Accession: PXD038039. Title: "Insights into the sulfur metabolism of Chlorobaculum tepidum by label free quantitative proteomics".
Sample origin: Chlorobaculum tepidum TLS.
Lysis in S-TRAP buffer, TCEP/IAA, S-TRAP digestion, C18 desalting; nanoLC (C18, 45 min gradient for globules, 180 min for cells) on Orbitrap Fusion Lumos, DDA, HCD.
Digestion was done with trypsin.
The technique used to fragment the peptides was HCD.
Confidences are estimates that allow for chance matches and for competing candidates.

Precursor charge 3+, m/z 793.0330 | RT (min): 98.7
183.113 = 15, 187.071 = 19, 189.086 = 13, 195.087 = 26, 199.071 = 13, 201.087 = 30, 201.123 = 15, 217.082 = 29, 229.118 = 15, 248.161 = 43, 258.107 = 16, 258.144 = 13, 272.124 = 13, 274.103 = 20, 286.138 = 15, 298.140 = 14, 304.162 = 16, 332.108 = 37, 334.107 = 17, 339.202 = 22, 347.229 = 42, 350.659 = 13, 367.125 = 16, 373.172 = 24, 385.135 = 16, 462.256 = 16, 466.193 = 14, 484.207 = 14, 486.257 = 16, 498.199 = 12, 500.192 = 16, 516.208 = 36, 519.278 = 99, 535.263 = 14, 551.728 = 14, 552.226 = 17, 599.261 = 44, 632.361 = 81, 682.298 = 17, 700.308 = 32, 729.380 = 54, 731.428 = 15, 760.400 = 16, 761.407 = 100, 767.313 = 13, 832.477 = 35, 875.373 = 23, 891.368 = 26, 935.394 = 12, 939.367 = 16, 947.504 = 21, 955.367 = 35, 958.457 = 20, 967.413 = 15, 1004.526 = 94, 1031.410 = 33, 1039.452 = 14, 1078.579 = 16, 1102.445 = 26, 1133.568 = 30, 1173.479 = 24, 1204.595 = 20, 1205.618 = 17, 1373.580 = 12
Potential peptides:
#1 GHGTM[Oxidation]VTSEDAAAEGDTVIGDVTK [99%]
Mass error: +0.9 ppm
Cleavages seen: 17 of 23
Source protein: Trigger factor (tig, Q8KB57)
Species: Chlorobaculum tepidum
Observed mass: 2376.077 Da
Peak labels:
m/z 519.278: y5
m/z 1004.526: y10
m/z 632.361: y6
m/z 599.261: b6
m/z 248.161: y2
m/z 347.229: y3
m/z 332.108: SED internal
m/z 516.208: b10++
m/z 832.477: y8
m/z 1031.410: b10
m/z 700.308: b7
m/z 1133.568: y11
m/z 201.087: AE internal
m/z 217.082: SE internal
m/z 195.087: b2
m/z 1102.445: b11
m/z 373.172: GDTV internal
m/z 1173.479: b12
m/z 947.504: y9
m/z 274.103: GDT internal
m/z 1204.595: y12
m/z 187.071: DA internal
m/z 552.226: b11++ 13C
m/z 682.298: b7-H2O
m/z 258.107: DAA internal
m/z 500.192: b5
m/z 462.256: y4
m/z 286.138: IGD internal
m/z 967.413: b10-CH4SO
m/z 731.428: y7
m/z 183.113: VT-H2O internal
m/z 201.123: VT internal
m/z 551.728: b11++
m/z 535.263: b6-CH4SO
m/z 189.086: TS internal
m/z 272.124: AAE internal
m/z 199.071: SE-H2O internal
m/z 350.659: b7++